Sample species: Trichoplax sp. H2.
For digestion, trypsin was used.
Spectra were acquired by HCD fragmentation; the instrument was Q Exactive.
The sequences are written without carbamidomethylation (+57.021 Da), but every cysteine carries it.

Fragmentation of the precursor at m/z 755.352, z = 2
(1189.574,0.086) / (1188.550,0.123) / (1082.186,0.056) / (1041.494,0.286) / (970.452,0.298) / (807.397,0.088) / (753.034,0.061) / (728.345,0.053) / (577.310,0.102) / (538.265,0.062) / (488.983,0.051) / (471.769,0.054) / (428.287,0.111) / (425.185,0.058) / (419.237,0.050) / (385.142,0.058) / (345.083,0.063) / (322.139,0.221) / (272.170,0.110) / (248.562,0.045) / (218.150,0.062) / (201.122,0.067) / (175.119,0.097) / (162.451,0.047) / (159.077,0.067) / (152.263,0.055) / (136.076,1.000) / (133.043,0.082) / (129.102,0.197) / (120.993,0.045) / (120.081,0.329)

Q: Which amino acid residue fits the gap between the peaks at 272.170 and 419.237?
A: gap=147.067; residue=phenylalanine (F); residue mass=147.068

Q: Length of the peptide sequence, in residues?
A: 13 amino acid residues.

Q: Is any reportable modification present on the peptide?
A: Modifications to report: none.

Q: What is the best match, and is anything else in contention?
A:
- TGYFAYTEASFPR (99%)

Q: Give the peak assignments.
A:
120.08,imm(F)
136.08,imm(Y)
159.08,b2
175.12,y1
272.17,y2
322.14,b3
419.24,y3
577.31,y5
807.40,y7
970.45,y8
1041.49,y9
1188.55,y10

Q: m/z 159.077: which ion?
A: The peak at m/z 159.077 is b2: the first 2 residues (TG), charge 1+.

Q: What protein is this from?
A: MAM domain-containing protein (TRIADDRAFT_59475, B3S5U1, Trichoplax adhaerens), residues 3881 to 3893.

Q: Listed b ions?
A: b2 and b3.